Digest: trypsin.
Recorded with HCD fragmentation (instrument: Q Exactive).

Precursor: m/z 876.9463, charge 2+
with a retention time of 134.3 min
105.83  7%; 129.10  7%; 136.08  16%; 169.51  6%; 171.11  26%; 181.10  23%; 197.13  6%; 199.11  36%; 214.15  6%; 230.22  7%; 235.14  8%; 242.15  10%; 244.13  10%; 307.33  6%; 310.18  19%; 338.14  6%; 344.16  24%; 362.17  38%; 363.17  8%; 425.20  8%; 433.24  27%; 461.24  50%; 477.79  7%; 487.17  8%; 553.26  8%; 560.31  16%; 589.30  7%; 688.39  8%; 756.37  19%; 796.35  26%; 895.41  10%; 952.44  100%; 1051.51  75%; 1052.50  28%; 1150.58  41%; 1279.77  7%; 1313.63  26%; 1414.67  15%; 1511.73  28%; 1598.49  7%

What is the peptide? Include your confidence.
#1 GAIPTYVVGVNEQDYK 99%

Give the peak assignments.
129.10 (y1-H2O) | 136.08 (imm. Y) | 171.11 (internal-PT-CO) | 181.10 (internal-PT-H2O) | 199.11 (internal-PT) | 214.15 (a3) | 242.15 (b3) | 310.18 (y2) | 344.16 (internal-PTY-H2O) | 362.17 (internal-PTY) | 425.20 (y3) | 461.24 (internal-PTYV) | 487.17 (internal-NEQD) | 553.26 (y4) | 560.31 (internal-PTYVV) | 756.37 (y13^2+) | 796.35 (y6) | 895.41 (y7) | 952.44 (y8) | 1051.51 (y9) | 1150.58 (y10) | 1313.63 (y11) | 1414.67 (y12) | 1511.73 (y13)

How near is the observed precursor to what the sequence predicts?
m/z (calc) = 876.9438; error = +2.9 ppm.

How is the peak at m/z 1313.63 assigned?
What appears at m/z 1313.63 is y11, namely the last 11 residues (YVVGVNEQDYK), charge 1+.

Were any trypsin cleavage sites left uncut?
No missed sites.

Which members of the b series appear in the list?
b3.